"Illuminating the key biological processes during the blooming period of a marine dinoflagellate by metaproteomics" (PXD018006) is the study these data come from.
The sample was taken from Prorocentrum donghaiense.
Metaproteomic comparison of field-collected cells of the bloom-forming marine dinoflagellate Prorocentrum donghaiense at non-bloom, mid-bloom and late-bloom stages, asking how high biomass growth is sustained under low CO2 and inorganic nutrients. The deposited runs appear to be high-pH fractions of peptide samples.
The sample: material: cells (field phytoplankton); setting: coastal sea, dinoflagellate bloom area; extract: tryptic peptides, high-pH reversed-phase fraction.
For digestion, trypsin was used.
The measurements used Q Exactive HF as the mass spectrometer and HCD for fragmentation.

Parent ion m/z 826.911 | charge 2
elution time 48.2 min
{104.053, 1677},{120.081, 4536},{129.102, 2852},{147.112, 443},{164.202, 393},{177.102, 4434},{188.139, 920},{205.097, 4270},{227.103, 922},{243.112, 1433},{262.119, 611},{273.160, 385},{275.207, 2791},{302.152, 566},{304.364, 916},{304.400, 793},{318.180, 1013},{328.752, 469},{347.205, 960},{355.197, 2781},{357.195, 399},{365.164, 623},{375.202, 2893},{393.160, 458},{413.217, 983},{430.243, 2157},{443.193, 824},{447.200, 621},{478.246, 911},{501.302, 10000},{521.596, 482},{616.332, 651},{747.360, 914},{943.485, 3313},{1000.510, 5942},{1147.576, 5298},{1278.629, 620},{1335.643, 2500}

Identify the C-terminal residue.
Residue: lysine (K).

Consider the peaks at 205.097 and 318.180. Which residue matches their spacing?
Between the peaks lies a gap of 113.083, matching leucine or isoleucine (L/I), for which the residue mass is 113.084.

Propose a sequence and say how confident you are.
GFLGMFGPVMDPEKK
Match confidence: 99%

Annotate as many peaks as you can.
104.053  Imm-M
120.081  Imm-F
129.102  y1-H2O
147.112  y1
177.102  a2
205.097  b2
227.103  int PE
275.207  y2
302.152  int LGM
318.180  b3
347.205  a4
355.197  int PEK
357.195  b4-H2O
375.202  b4
393.160  int GMFG
443.193  int PVMD
501.302  y4
616.332  y5
747.360  y6
943.485  y8
1000.510  y9
1147.576  y10
1278.629  y11
1335.643  y12

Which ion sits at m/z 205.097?
m/z 205.097 is assigned as b2, that is, the first 2 residues (GF), charge 1+.

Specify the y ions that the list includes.
y1, y2, y4, y5, y6, y8, y9, y10, y11 and y12.

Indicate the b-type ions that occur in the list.
b2, b3 and b4.